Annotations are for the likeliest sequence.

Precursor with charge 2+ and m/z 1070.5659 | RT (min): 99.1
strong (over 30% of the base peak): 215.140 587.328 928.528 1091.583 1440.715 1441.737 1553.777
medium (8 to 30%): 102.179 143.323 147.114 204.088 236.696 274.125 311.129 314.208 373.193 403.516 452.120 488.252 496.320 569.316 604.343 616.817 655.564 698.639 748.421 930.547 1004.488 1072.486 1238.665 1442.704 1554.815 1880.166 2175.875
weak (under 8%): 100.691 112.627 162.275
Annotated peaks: y1+ 147.114 | y5+ 604.343 | y9+ 928.528 | y10+ 1091.583 | y11+ 1238.665 | y13+ 1440.715 | y14+ 1553.777 | b2+ 215.140 | b3+ 314.208 | b5+ 587.328 | b5-H2O+ 569.316 | int C(+57.02)L 274.125 | int LVC(+57.02) 373.193
Assignment: TLVC(+57.02)LISDFYPGAVTVAWK 99%
Molecular formula: C101H154N22O27S | Monoisotopic mass: 2139.1074 Da | Error: +4.6 ppm | Cleavages seen: 9 of 18 | Residues whose order the peaks leave open: T1-L2, C4-L5, S7-D8, P11-V14, T15-W18

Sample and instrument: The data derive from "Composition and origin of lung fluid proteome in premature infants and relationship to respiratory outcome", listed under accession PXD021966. Taxonomy: Homo sapiens. Sample conditions: material: tracheal aspirate; clinical group: intubated premature infant with lung injury. enzyme=trypsin. Mass spectrometer Q Exactive, fragmentation HCD.